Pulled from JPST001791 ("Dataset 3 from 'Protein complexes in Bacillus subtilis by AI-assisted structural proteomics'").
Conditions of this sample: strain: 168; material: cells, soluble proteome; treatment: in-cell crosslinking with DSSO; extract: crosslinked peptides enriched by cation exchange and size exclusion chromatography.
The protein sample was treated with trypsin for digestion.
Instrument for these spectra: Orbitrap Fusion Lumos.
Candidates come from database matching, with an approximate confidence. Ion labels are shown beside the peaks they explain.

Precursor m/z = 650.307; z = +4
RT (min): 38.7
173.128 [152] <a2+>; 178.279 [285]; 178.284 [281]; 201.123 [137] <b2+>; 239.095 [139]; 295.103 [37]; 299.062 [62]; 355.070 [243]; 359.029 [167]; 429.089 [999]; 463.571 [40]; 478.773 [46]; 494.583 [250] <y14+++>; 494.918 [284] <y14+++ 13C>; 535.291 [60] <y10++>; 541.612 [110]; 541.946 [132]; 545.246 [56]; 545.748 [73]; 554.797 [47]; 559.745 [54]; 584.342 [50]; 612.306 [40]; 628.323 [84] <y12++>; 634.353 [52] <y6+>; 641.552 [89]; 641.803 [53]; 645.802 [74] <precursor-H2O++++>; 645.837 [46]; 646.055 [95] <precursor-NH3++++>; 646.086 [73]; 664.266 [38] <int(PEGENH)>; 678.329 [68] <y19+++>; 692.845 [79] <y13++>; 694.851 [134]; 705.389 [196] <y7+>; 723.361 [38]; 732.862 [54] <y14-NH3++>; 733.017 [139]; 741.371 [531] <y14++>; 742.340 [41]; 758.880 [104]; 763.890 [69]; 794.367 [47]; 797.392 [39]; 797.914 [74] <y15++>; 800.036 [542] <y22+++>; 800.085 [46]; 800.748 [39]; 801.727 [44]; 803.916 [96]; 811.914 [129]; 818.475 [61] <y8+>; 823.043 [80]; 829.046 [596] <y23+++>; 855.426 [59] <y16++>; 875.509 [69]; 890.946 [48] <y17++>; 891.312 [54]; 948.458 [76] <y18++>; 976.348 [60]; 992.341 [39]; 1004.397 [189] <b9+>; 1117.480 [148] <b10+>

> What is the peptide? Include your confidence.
{"ISSDYHDADLPEGENHIASATSIR": 0.99}